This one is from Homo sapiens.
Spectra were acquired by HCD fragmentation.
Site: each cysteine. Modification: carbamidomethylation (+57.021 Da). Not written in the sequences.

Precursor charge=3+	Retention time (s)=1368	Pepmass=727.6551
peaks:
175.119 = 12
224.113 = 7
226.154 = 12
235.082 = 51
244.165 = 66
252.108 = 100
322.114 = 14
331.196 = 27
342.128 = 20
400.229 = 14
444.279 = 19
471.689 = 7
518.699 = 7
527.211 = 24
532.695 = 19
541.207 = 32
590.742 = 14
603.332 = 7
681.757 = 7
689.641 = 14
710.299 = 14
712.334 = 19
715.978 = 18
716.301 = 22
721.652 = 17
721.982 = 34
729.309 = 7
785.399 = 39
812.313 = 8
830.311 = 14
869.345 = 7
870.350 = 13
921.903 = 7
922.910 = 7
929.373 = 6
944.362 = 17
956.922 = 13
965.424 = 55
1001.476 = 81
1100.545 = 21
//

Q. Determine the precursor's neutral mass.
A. Take the m/z, subtract 1.00728, multiply what remains by 3, and you get 2179.943 Da.

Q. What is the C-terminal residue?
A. That is lysine (K).

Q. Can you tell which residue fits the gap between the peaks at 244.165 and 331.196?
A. The separation is 87.031, consistent with serine (S) at residue mass 87.032.

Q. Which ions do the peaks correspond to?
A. {"a_2": 224.113, "y_2-H2O": 226.154, "b_2-NH3": 235.082, "y_2": 244.165, "b_2": 252.108, "b_3-NH3": 322.114, "y_3": 331.196, "internal PED": 342.128, "y_4": 444.279, "b_9-NH3 2+": 532.695, "b_9 2+": 541.207, "b_10 2+": 590.742, "y_18 3+": 689.641, "prec-H2O 3+": 721.652, "prec-NH3 3+": 721.982, "y_7": 785.399, "b_15 2+": 869.345, "y_16 2+": 921.903, "y_17-NH3 2+": 956.922, "y_17 2+": 965.424, "y_9": 1001.476, "y_10": 1100.545}

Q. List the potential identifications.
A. NHSSETCQHVSEPEDLSPK
ID confidence: 0.99